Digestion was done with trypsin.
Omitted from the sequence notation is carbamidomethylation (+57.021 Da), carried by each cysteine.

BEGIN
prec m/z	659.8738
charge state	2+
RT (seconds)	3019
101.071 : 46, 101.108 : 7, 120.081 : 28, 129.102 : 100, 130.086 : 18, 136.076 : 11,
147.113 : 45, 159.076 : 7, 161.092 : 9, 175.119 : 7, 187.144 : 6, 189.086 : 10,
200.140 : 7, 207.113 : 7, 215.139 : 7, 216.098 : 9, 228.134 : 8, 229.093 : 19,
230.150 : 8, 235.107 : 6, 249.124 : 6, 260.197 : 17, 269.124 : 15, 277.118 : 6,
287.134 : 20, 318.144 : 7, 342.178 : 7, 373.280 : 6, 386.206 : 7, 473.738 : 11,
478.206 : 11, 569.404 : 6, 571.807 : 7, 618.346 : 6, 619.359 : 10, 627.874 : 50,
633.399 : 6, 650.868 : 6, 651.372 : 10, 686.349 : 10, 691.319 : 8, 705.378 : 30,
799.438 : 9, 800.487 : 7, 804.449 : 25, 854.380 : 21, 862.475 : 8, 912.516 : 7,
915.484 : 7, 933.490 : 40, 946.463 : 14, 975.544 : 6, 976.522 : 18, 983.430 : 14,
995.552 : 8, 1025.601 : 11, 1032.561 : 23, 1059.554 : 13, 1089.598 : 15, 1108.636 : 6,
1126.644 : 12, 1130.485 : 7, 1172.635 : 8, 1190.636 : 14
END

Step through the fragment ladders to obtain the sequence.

The neutral mass is 1317.733 Da for the 2+ precursor at m/z 659.8738.

y ions, from the C-terminus, starting at water plus a proton (19.018):
y1 147.113: +128.095 = K
y2 260.197: +113.084 = L/I
y3 373.280: +113.083 = L/I
y5 633.399: +260.119 = a gap that may be L/I + M(+15.99), or P + Y (this step gives no order)
y7 862.475: +229.076 = a gap that may be D + N (this step gives no order)
y8 976.522: +114.047 = N
y9 1089.598: +113.076 = L/I
y10 1190.636: +101.038 = T
Step from the final y ion to the whole peptide (MH+): 128.10 = K

The b ladder begins at 1.007 (a proton) and is read from the N-terminus:
b2 230.150: +229.143 = a gap that may be K + T (this step gives no order)
b? 686.349: +456.199 = unidentified residues
b? 799.438: +113.089 = L/I
b? 946.463: +147.025 = M(+15.99)
b? 1059.554: +113.091 = L/I
b? 1172.635: +113.081 = L/I
Last b -> MH+ - H2O (whole peptide): 128.09 = K

Reading, N- to C-terminus: KTLN<229.076>LM[Oxidation]LLK (unresolved stretches are given as masses). L = Leu or Ile.

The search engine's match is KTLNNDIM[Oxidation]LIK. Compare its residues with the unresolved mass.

ND weighs 229.070, for the gap of 229.076.
Total: 1317.733 Da calculated, 1317.733 Da from the precursor.

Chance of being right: 99%
Labelled peaks: 101.11 -> a1; 129.10 -> y1-H2O; 130.09 -> y1-NH3; 147.11 -> y1; 230.15 -> b2; 260.20 -> y2; 342.18 -> int. LNN; 373.28 -> y3; 473.74 -> b8 2+; 569.40 -> y5-CH4SO; 627.87 -> precursor-CH4SO 2+; 633.40 -> y5; 650.87 -> precursor-H2O 2+; 686.35 -> b6; 799.44 -> b7; 862.48 -> y7; 912.52 -> y8-CH4SO; 946.46 -> b8; 976.52 -> y8; 995.55 -> b9-CH4SO; 1025.60 -> y9-CH4SO; 1059.55 -> b9; 1089.60 -> y9; 1108.64 -> b10-CH4SO; 1126.64 -> y10-CH4SO; 1172.64 -> b10; 1190.64 -> y10